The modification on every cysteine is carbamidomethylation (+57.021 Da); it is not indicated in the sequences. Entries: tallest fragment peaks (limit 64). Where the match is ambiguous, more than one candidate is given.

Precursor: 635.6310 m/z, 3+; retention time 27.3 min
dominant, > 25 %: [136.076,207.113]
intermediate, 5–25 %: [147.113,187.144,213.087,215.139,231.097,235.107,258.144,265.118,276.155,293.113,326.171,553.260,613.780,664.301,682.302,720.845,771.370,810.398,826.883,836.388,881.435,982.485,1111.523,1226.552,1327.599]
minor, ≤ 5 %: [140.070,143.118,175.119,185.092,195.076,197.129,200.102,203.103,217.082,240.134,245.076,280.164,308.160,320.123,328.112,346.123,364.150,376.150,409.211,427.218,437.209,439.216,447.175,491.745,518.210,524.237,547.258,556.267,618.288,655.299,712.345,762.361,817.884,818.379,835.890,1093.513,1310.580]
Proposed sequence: AYETLTDETAKENYEK (99%)
Modifications: none
Monoisotopic mass: 1903.8687 Da
Explained intensity: 89%
Protein match: J domain-containing protein (PHATRDRAFT_27039, B7FXR6)
Protein's organism: Phaeodactylum tricornutum
Assigned peaks:
ion	m/z
y1	147.113
y2	276.155
y3	439.216
y4	553.260
y5	682.302
y6	810.398
y7	881.435
y8	982.485
y8^2	491.745
y9	1111.523
y9^2	556.267
y10	1226.552
y10^2	613.780
y11	1327.599
y11^2	664.301
y12^2	720.845
y13^2	771.370
y14^2	835.890
b2	235.107
b3	364.150
y2-18	258.144
y9-18	1093.513
y9-18^2	547.258
y11-17	1310.580
y11-18^2	655.299
y13-18^2	762.361
y14-18^2	826.883
a2	207.113
internal TL-28	187.144
internal TL-18	197.129
internal ET-28	203.103
internal ET-18	213.087
internal TL	215.139
internal TD	217.082
internal ET	231.097
internal DE	245.076
internal YE-28	265.118
internal YE	293.113
internal TDE-18	328.112
internal TDE	346.123
internal TDET	447.175
imm Y	136.076
y14^2 13C	836.388

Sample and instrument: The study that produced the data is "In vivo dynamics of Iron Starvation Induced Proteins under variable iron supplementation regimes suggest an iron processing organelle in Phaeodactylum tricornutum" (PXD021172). Derived from Phaeodactylum tricornutum. The sample: material: cells. Enzymatic digestion was performed using trypsin. Data were collected on Q Exactive Plus.